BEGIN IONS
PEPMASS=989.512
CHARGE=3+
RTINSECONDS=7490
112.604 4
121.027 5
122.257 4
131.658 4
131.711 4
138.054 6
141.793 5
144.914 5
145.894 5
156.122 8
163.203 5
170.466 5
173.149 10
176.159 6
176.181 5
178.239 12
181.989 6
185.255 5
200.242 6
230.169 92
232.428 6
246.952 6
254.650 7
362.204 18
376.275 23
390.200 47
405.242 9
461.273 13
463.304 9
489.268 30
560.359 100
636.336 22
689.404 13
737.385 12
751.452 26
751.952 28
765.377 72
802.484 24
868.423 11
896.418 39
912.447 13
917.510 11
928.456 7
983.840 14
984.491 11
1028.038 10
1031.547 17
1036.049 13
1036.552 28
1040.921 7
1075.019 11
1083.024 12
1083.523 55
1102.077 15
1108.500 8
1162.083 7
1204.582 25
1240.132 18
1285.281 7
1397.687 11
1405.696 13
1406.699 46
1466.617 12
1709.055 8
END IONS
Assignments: 376.28 is y1, 463.30 is y2, 560.36 is y3, 689.40 is y4, 802.48 is y5, 917.51 is y6, 1031.55 is y7, 751.45 is y9++, 1036.05 is y14++, 390.20 is b1, 489.27 is b2, 636.34 is b3, 765.38 is b4, 896.42 is b5, 1083.02 is b14++, 362.20 is a1, 461.27 is a2, 737.39 is a4, 868.42 is a5, 983.84 is precursor-NH3+++, 230.17 is whole tag, 751.95 is y9++ 13C, 1036.55 is y14++ 13C
First choice: (+229.16)-C(+57.02)VFEMPNENDK(+229.16)LNDLEPSK(+229.16) (99%)
Modifications: a TMT 6/10/11-plex tag on the N-terminus, carbamidomethylation on C1, a TMT 6/10/11-plex tag on K11 and a TMT 6/10/11-plex tag on K19 | Theoretical neutral mass: 2965.5134 Da | Backbone bonds with an ion: 13 of 18 | Protein's organism: Felis catus

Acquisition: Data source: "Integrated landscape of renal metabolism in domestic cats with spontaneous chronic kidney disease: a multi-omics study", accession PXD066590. Sample source (organism): Felis catus. Sample conditions: material: kidney cortex. Protease used: trypsin. The instrument in this experiment was Orbitrap Fusion Lumos.